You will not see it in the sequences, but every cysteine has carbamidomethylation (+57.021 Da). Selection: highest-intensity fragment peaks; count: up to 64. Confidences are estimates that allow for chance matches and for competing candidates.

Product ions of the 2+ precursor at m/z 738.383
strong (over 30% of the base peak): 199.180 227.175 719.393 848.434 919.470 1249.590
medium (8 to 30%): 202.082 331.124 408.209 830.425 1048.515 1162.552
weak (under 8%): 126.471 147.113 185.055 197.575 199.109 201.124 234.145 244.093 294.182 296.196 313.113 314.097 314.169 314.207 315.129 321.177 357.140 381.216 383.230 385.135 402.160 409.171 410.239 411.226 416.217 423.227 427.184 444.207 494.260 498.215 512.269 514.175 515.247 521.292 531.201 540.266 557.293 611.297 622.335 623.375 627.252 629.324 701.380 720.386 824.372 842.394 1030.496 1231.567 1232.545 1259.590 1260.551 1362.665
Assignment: ILSNEAEPTISSSK
Posterior probability: 0.99
Chemical formula: C62H106N16O25; Theoretical neutral mass: 1474.7515 Da; Explained intensity: 89%; Cleavages seen: 13 of 13; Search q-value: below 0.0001; From protein: Signal recognition particle subunit SRP72 (SMACR_07024, A0A8S9A1F2); Residues whose order the peaks leave open: none
Peak assignments: {"147.113": "y1", "199.109": "int(PT)", "199.180": "a2", "201.124": "int(LS)", "202.082": "int(SN)", "227.175": "b2", "234.145": "y2", "244.093": "int(NE)", "296.196": "b3-18", "313.113": "int(SNE-18)", "314.207": "b3", "315.129": "int(NEA)", "321.177": "y3", "331.124": "int(SNE)", "402.160": "int(SNEA)", "408.209": "y4", "410.239": "b4-18", "411.226": "b4-17", "427.184": "int(EAEP)", "444.207": "int(LSNE)", "521.292": "y5", "540.266": "b5-17", "557.293": "b5", "611.297": "b6-17", "622.335": "y6", "701.380": "y7-18", "719.393": "y7", "830.425": "y8-18", "848.434": "y8", "919.470": "y9", "1030.496": "y10-18", "1048.515": "y10", "1162.552": "y11", "1231.567": "y12-18", "1249.590": "y12", "1362.665": "y13"}

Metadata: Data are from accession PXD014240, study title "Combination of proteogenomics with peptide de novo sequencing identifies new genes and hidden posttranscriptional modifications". The sample material stems from Sordaria macrospora. Experimental condition: strain: R19027 (wild type); genotype: wild type; genome: PRJNA391581; material: mycelium; time: 7 days; medium: BMM liquid medium; method: trypsin digestion, pH 8. Proteolysis was carried out with trypsin.